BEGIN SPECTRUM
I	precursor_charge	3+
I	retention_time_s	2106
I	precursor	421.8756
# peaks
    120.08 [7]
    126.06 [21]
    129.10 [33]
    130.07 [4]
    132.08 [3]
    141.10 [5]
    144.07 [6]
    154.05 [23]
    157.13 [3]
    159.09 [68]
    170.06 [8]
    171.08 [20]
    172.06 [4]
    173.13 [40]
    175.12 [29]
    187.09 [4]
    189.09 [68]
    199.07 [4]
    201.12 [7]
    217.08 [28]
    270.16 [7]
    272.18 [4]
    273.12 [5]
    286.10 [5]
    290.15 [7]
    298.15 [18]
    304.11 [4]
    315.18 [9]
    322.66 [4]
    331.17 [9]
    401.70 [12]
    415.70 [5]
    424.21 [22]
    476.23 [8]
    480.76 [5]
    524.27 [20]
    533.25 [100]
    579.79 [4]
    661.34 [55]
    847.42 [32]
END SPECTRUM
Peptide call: SESLWKGWDR (secure, 99%)
Molecular formula: C57H82N16O17
Mass error: +0.5 ppm
Bond coverage: 8 of 9
Measured neutral mass: 1262.605 Da
Fragment assignments: Imm-W (159.09) | internal-SL-CO (173.13) | y1+ (175.12) | a2+ (189.09) | b2-H2O+ (199.07) | internal-SL (201.12) | b2+ (217.08) | y2-NH3+ (273.12) | b3-H2O+ (286.10) | y2+ (290.15) | b3+ (304.11) | internal-WK (315.18) | y5-NH3++ (322.66) | y5++ (331.17) | y6-NH3++ (415.70) | y6++ (424.21) | y3+ (476.23) | y7++ (480.76) | y8++ (524.27) | y4+ (533.25) | y9-H2O++ (579.79) | y5+ (661.34) | y6+ (847.42)

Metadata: The sample: run type: standard. MS/MS fragmentation: HCD. No biological sample was used; the peptides were synthesised.